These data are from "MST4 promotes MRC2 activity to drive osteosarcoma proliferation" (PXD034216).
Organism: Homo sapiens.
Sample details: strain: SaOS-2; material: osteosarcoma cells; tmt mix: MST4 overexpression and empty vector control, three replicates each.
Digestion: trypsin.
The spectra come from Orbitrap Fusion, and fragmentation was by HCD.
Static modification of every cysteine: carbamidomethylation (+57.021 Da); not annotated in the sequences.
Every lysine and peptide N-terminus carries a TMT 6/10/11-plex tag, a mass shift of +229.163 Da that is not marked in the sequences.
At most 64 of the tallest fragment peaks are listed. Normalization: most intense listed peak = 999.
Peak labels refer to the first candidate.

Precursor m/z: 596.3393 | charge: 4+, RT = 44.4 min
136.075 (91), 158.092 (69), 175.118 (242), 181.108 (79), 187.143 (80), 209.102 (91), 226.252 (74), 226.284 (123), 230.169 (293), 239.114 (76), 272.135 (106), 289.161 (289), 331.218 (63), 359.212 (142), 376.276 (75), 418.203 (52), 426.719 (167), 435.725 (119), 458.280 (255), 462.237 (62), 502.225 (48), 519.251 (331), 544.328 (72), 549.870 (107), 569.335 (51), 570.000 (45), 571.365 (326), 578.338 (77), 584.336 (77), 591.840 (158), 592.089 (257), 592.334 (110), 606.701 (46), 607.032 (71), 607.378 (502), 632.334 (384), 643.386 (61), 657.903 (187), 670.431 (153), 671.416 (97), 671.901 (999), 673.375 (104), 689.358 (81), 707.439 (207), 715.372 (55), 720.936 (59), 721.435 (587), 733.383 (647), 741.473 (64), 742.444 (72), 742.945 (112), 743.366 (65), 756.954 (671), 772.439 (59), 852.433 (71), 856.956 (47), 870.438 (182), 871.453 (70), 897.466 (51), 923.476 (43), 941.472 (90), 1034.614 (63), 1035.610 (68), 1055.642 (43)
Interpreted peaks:
  175.118 y1 +R
  289.161 y2 +N
  418.203 y3 +E
  519.251 y4 +T
  632.334 y5 +L
  733.383 y6 +T
  870.438 y7 +H
  435.725 y7(2+)
  941.472 y8 +A
  856.956 y13(2+)
  359.212 b1 +E
  458.280 b2 +V
  571.365 b3 +I
  670.431 b4 +V
  741.473 b5 +A
  549.870 b6(2+) +K
  607.378 b7(2+) +D
  671.901 b8(2+) +E
  721.435 b9(2+) +V
  756.954 b10(2+) +A
  584.336 b12(3+) +HT
  158.092 y1-17
  272.135 y2-17
  502.225 y4-17
  715.372 y6-18
  852.433 y7-18
  426.719 y7-18(2+)
  462.237 y8-18(2+)
  331.218 a1
  591.840 parent-18(4+)
  181.108 AH-28 internal
  209.102 AH internal
  239.114 HT internal
  544.328 AKD internal
  230.169 cleaved tag
  592.089 parent-18(4+) 13C
  592.334 parent-18(4+) 13C2
Candidate: EVIVAKDEVAHTLTENR
How sure: very strong
Runners-up: none in contention
Mass error: -1.6 ppm
Share of listed intensity explained: 79%
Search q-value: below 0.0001
From protein: RAC-alpha serine/threonine-protein kinase (AKT1, P31749)
Position in protein: 184-200
Organism: Homo sapiens
Observed mass: 2381.328 Da